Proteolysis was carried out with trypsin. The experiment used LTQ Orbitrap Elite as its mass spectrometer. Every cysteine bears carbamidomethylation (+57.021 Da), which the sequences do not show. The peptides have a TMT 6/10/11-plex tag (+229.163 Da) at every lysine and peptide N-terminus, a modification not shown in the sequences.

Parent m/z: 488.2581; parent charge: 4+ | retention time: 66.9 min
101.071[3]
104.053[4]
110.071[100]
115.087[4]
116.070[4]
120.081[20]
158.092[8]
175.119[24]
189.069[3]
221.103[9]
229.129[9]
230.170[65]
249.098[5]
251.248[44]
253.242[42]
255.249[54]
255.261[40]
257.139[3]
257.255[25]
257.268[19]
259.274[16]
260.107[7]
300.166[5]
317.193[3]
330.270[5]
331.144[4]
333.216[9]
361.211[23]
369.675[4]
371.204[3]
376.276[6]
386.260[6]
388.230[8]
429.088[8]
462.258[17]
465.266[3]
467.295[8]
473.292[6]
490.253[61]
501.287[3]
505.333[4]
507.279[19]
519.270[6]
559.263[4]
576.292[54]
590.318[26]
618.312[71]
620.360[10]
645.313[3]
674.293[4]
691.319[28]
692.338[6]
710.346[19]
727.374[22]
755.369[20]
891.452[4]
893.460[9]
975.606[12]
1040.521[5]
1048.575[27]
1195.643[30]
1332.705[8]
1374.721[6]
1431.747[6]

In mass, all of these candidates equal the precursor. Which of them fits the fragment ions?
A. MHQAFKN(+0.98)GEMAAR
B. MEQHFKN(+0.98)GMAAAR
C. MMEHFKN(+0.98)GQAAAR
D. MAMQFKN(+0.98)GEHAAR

Answer: B

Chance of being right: 99%
Peaks accounted for:
| m/z | ion |
|---|---|
| 101.071 | imm. Q |
| 104.053 | imm. M |
| 110.071 | imm. H |
| 120.081 | imm. F |
| 158.092 | y1-NH3 |
| 175.119 | y1 |
| 189.069 | internal GM |
| 229.129 | y2-NH3 |
| 230.170 | tag ion |
| 260.107 | internal GMA |
| 300.166 | y3-NH3 |
| 317.193 | y3 |
| 331.144 | internal GMAA |
| 333.216 | a1 |
| 361.211 | b1 |
| 369.675 | b4-NH3^2 |
| 371.204 | y4-NH3 |
| 388.230 | y4 |
| 462.258 | a2 |
| 473.292 | internal KN(+0.98) |
| 490.253 | b2 |
| 505.333 | internal FK |
| 519.270 | y5 |
| 559.263 | y6-NH3 |
| 576.292 | y6 |
| 590.318 | a3 |
| 618.312 | b3 |
| 620.360 | internal FKN(+0.98) |
| 674.293 | y7-NH3 |
| 691.319 | y7 |
| 727.374 | a4 |
| 755.369 | b4 |
| 1048.575 | y8 |
| 1195.643 | y9 |
| 1332.705 | y10 |
| 1374.721 | b7 |
| 1431.747 | b8 |